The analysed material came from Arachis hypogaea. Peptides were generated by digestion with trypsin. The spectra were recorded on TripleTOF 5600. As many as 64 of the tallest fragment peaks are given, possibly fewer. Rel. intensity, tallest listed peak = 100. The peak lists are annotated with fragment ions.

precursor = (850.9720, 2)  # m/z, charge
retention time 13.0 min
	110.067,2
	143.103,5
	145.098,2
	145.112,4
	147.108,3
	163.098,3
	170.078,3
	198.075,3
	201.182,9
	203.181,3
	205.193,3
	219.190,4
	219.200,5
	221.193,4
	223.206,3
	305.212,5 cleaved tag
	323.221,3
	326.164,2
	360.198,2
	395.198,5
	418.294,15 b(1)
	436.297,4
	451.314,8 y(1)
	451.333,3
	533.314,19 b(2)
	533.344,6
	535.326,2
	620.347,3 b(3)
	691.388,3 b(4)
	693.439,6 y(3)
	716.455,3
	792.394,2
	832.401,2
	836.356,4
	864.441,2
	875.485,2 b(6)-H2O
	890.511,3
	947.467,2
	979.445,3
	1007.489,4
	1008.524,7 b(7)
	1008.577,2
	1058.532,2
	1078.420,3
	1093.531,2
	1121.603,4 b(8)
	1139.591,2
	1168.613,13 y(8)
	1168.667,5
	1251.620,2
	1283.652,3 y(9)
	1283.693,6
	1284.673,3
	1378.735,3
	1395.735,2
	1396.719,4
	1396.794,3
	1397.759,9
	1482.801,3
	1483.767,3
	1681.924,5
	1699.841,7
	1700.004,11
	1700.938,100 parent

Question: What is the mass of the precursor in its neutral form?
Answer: Result 1699.929 Da; calc: (m/z − 1.00728) × 2.

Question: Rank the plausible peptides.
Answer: [iTRAQ8plex]-LN[Deamidated]SATTDLEK[iTRAQ8plex]
Reliability: 99%

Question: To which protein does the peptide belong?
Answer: ATP synthase subunit delta', mitochondrial (DS421_19g648370, A0A6B9V7J1), residues 172 to 181; the same sequence is also encoded elsewhere (other genes: 1).